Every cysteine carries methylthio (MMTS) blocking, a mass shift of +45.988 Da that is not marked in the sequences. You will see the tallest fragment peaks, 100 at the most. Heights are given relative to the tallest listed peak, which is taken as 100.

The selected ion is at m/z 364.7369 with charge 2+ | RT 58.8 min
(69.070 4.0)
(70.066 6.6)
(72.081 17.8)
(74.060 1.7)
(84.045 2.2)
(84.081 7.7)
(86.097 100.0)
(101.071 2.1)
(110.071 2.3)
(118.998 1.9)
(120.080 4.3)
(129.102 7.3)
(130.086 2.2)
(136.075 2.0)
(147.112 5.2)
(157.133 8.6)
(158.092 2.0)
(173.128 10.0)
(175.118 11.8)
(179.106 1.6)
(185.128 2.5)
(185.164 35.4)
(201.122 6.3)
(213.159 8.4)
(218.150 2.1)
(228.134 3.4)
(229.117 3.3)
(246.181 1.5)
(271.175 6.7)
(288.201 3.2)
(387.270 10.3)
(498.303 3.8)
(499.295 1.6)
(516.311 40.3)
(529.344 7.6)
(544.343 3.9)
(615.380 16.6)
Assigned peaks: 147.112 is y1 +K, 218.150 is y2 +A, 544.343 is y5 +LNV, 185.128 is b2 +AL, 129.102 is y1-H2O, 130.086 is y1-NH3, 201.122 is y2-NH3, 157.133 is a2, 228.134 is int. LN, 72.081 is imm. V, 84.081 is imm. K-NH3, 86.097 is imm. L/I
Peptide call: ALLNVAK
How sure: fair, 80%
Other possibilities: another sequence or form [speculative, 20%]
Observed mass: 727.459 Da

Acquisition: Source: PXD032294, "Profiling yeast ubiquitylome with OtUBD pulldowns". Organism: Saccharomyces cerevisiae. The sample: material: whole cell lysate, affinity pulldown eluate; medium: YPD; time: mid-exponential phase. The digesting enzyme was trypsin. Mass spectrometer used: Q Exactive.